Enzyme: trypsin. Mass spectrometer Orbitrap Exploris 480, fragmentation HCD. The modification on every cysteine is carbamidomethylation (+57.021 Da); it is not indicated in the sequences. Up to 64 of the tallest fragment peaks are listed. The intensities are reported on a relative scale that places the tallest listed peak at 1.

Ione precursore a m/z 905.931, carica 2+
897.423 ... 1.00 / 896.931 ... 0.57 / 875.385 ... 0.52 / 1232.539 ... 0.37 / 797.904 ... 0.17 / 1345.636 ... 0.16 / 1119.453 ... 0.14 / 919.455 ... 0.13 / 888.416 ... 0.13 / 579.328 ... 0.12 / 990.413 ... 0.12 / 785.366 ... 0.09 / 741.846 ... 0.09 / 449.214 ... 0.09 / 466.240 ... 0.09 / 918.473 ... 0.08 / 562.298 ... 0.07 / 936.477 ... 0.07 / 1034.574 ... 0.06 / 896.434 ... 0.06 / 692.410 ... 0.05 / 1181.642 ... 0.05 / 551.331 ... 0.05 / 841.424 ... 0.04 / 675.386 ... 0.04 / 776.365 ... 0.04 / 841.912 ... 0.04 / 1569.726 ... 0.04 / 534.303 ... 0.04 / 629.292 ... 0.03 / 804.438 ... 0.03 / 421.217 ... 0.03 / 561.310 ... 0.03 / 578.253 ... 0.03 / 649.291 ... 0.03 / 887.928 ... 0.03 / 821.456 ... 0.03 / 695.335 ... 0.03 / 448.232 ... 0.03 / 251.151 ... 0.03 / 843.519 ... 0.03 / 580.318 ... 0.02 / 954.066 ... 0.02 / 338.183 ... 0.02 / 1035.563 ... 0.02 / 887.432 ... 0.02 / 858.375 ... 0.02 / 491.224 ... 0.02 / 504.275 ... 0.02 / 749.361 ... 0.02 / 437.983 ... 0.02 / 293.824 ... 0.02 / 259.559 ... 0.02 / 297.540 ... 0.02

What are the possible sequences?
QLSHILEDPEASSNDR (99%)

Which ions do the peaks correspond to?
251.151 is int HI | 338.183 is int LSH | 448.232 is b4-H2O | 449.214 is b4-NH3 | 466.240 is b4 | 491.224 is y4 | 551.331 is a5 | 561.310 is b5-H2O | 562.298 is b5-NH3 | 578.253 is y5 | 579.328 is b5 | 649.291 is y6 | 675.386 is b6-NH3 | 692.410 is b6 | 695.335 is b13-H2O²⁺ | 741.846 is y13²⁺ | 776.365 is y14-H2O²⁺ | 785.366 is y14²⁺ | 804.438 is b7-NH3 | 821.456 is b7 | 841.912 is y15²⁺ | 858.375 is y8-NH3 | 875.385 is y8 | 896.931 is parent-H2O²⁺ | 897.423 is parent-NH3²⁺ | 918.473 is b8-H2O | 919.455 is b8-NH3 | 936.477 is b8 | 990.413 is y9 | 1119.453 is y10 | 1232.539 is y11 | 1345.636 is y12 | 1569.726 is y14

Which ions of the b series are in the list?
b4, b5, b6, b7 and b8.

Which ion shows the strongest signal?
m/z: 897.423 | Ion: parent-NH3²⁺ | Description: the whole peptide after loss of ammonia